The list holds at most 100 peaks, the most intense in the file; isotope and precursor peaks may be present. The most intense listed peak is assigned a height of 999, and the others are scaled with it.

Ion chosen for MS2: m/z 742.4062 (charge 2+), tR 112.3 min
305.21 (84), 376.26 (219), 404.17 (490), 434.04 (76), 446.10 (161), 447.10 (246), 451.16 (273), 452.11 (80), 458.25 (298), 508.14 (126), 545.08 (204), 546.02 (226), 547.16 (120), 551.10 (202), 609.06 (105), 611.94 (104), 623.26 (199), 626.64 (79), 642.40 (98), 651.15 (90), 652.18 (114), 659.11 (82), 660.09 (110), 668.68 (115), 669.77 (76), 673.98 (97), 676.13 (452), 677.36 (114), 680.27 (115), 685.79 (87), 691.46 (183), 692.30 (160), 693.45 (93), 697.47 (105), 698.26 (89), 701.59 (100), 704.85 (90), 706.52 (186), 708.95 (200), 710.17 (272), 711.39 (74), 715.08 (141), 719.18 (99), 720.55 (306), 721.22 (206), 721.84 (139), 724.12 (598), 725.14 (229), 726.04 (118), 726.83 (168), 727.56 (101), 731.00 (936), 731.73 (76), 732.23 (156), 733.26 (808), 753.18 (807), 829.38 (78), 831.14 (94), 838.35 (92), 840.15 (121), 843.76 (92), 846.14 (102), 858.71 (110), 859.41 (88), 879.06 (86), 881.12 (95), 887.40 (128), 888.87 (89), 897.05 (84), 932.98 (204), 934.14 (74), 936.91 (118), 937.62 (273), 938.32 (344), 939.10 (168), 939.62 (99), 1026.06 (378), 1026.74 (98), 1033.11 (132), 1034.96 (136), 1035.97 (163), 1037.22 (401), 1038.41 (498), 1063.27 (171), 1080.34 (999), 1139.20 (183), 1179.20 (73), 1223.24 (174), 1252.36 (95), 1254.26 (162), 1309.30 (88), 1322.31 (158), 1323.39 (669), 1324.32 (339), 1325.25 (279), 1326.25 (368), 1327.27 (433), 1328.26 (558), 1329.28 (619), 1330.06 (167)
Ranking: {"(tmtpro)-VFSDSGEIIGR": 0.99}
Molecular formula: C59[13C]7H107N15[15N]2O21
Precursor mass error: -1.7 ppm
Share of listed intensity explained: 23%
Neutral mass: 1482.798 Da
Ion assignments:
458.25 → y4
731.00 → y7
846.14 → y8
1080.34 → y10
404.17 → b1
551.10 → b2
753.18 → b4
840.15 → b5
1252.36 → b9
829.38 → y8-NH3
733.26 → p-H2O++

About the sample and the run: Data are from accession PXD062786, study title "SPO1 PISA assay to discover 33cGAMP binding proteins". The biological source of the sample is Bacillus phage SPO1. Sample details: material: phage-infected cell lysate; extract: soluble protein after heat treatment (PISA); multiplexed conditions: buffer control, 3′3′-cGAMP 200 µM, 3′3′-cGG 200 µM; heat gradient 48–58 °C. The digest was prepared with trypsin. Note that the data were acquired on Orbitrap Eclipse with CID fragmentation. Fragment masses are of low resolution, good to about 0.5 m/z.